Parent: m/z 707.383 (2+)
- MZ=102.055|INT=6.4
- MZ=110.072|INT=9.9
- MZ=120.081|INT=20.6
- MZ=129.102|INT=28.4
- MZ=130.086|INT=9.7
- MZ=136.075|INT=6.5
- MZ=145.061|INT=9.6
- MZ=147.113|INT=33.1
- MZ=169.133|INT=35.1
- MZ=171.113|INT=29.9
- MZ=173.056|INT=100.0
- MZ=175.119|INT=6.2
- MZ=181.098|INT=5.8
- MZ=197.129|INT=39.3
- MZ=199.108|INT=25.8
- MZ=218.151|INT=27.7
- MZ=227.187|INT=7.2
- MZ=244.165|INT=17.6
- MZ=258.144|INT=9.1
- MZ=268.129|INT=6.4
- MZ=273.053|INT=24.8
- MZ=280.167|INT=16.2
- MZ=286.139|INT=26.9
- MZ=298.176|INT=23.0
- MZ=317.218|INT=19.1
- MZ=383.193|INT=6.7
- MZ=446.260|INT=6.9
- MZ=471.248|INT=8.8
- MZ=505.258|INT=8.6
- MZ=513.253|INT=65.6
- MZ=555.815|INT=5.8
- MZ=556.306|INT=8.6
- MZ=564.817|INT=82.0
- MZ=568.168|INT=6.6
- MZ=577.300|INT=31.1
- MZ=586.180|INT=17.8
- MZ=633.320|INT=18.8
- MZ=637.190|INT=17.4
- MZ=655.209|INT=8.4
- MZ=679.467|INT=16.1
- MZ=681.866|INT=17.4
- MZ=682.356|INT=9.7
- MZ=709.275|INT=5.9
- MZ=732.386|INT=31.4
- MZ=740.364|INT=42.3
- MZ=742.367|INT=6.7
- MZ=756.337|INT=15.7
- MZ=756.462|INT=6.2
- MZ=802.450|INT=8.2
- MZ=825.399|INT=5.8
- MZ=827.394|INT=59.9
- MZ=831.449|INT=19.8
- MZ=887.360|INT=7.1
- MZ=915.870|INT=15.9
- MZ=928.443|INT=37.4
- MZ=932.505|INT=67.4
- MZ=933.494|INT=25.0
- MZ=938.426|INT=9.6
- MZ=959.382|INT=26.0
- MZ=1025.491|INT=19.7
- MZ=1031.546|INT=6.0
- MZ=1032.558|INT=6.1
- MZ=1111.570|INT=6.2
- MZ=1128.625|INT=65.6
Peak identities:
147.113 → y1 +K
505.258 → y4 +ETQ
633.320 → y5 +Q
732.386 → y6 +V
831.449 → y7 +V
932.505 → y8 +T
1128.625 → y10 +PV
564.817 → y10^2+
173.056 → b1 +[+43.0058]-E
286.139 → b2 +I
383.193 → b3 +P
129.102 → y1-H2O
130.086 → y1-NH3
555.815 → y10-H2O^2+
556.306 → y10-NH3^2+
268.129 → b2-H2O
145.061 → a1
258.144 → a2
280.167 → int. PVT-H2O
298.176 → int. PVT
102.055 → Imm-E
Possible sequences: {"[+43.0058]-EIPVTVVQETQK": "99%"}
Molecular formula: C61H104N16O22
Calculated monoisotopic mass: 1412.7511 Da
Explained intensity: 42%
Backbone bonds with an ion: 9 of 11
Protein match: Sentrin-specific protease 1 (SENP1, Q9P0U3)
Position in protein: 397-408
Measured neutral mass: 1412.751 Da
Stretches of unproven order: E9-Q11

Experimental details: Source species: Homo sapiens. Conditions of this sample: strain: U2OS; extract: His10-SUMO-2 conjugate purification (denaturing). Proteolytic enzyme: trypsin. How were the ions fragmented? By HCD.